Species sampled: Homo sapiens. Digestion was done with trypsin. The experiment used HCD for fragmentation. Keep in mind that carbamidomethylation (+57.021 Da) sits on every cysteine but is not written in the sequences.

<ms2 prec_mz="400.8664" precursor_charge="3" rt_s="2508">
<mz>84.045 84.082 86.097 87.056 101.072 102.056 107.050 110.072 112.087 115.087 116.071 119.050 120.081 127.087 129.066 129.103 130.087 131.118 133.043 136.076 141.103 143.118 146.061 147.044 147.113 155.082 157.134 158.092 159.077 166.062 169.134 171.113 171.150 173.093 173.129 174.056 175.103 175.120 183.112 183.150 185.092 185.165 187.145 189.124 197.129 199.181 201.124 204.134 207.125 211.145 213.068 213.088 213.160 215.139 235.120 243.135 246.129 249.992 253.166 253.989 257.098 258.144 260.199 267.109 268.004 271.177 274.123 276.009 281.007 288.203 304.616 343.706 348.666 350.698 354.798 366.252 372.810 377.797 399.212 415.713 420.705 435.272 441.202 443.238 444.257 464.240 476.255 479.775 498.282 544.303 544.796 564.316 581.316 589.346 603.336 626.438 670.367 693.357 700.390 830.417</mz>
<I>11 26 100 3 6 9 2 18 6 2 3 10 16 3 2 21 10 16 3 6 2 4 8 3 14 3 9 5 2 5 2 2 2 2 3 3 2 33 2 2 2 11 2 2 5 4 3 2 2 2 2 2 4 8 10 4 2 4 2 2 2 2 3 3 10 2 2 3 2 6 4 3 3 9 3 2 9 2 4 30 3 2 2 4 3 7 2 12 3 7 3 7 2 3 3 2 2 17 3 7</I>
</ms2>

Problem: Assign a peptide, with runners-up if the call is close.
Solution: LCPHEEFLR
Confidence: near certain
Other possibilities: nothing close

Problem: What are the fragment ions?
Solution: L/I immonium = 86.097 | y1 = 175.120 | y6²⁺ = 415.713 | H immonium = 110.072 | y5 = 693.357 | F immonium = 120.081 | E-H2O immonium = 84.045 | E immonium = 102.056 | y4 = 564.316 | y7²⁺ = 464.240 | y6 = 830.417 | R-NH3 immonium = 112.087 | y2 = 288.203 | y1-NH3 = 158.092 | C(cam) immonium = 133.043 | y3 = 435.272 | y2-NH3 = 271.177 | a2 = 246.129 | b2 = 274.123

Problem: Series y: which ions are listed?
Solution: y1, y2, y3, y4, y5, y6 and y7.

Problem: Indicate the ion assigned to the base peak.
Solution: m/z 86.097 represents L/I immonium, namely the immonium ion of leucine or isoleucine.

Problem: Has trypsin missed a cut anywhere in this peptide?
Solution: No site was missed.